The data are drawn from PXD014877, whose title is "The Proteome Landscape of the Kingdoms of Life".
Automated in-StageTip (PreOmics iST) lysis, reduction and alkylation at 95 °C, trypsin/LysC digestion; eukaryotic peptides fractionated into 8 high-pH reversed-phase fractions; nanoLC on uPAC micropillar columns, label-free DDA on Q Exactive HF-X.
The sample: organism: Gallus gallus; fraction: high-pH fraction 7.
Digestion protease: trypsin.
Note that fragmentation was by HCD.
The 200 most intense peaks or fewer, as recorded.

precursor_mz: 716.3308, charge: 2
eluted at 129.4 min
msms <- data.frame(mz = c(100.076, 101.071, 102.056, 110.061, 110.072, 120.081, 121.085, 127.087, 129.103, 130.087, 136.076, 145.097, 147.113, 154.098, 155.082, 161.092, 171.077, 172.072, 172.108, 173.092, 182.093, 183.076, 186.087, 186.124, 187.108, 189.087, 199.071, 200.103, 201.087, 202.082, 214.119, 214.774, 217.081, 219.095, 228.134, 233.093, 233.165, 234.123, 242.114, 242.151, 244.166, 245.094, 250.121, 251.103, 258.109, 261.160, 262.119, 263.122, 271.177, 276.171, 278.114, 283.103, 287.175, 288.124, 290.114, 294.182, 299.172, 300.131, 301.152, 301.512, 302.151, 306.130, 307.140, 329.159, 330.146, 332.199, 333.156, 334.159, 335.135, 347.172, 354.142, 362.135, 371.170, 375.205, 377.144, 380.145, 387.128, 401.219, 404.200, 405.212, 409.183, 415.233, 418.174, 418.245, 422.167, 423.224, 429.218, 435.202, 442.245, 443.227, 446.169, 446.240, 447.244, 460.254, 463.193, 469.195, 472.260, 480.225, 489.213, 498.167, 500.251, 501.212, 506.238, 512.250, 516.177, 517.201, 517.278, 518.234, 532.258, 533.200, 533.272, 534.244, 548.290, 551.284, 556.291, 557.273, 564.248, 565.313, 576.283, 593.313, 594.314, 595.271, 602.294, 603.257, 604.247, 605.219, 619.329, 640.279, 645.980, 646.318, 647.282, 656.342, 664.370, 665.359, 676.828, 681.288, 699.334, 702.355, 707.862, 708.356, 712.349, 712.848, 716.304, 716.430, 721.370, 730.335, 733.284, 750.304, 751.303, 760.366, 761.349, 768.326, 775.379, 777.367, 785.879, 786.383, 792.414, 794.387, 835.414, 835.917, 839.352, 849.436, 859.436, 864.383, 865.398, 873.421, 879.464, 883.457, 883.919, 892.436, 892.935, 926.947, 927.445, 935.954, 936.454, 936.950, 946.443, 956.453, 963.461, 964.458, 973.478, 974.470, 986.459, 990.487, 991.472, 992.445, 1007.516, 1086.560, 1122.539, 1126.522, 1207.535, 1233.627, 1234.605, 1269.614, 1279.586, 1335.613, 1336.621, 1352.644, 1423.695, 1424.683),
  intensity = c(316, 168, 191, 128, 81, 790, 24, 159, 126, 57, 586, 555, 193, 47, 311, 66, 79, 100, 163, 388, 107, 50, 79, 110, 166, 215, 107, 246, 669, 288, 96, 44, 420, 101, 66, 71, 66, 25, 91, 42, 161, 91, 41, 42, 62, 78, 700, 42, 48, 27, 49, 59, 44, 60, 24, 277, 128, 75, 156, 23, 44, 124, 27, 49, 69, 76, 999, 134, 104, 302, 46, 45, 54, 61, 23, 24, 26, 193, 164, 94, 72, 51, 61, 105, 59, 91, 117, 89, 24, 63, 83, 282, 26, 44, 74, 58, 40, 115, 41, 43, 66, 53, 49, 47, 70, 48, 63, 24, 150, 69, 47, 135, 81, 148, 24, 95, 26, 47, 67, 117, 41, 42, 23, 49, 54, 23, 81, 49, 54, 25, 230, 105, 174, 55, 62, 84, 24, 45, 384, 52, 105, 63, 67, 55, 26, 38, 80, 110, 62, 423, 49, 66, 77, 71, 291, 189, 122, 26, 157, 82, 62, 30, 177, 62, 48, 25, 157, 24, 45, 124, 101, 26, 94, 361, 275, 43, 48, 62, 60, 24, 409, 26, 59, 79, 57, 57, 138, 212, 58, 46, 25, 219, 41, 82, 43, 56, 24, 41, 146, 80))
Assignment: FNALFAQGNYSEA
Chance of being right: 0.99
Modifications: none
Chemical formula: C65H90N16O21
Theoretical neutral mass: 1430.6466 Da
Precursor mass error: +0.3 ppm
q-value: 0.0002
Neutral mass: 1430.647 Da
Residues whose order the peaks leave open: F1-N2, E12-A13
Assigned peaks:
101.071	Imm-Q
102.056	Imm-E
120.081	Imm-F
121.085	Imm-F isotope
136.076	Imm-Y
201.087	y2-H2O
219.095	y2
234.123	a2
245.094	b2-NH3
262.119	b2
263.122	b2 isotope
288.124	y3-H2O
299.172	int(NAL)
300.131	int(QGN)
306.130	y3
332.199	int(ALF)
333.156	b3
334.159	b3 isotope
335.135	int(GNY)
347.172	int(FAQ)
362.135	int(YSE-H2O)
371.170	int(AQGN)
380.145	int(YSE)
418.245	a4
422.167	int(GNYS)
429.218	b4-NH3
446.240	b4
447.244	b4 isotope
460.254	int(LFAQ)
463.193	int(QGNY)
469.195	y4
565.313	a5
576.283	b5-NH3
593.313	b5
594.314	b5 isotope
750.304	y7-H2O
751.303	y7-H2O isotope
768.326	y7
775.379	b7-NH3
792.414	b7
839.352	y8
849.436	b8
946.443	b9-NH3
963.461	b9
964.458	b9 isotope
1126.522	b10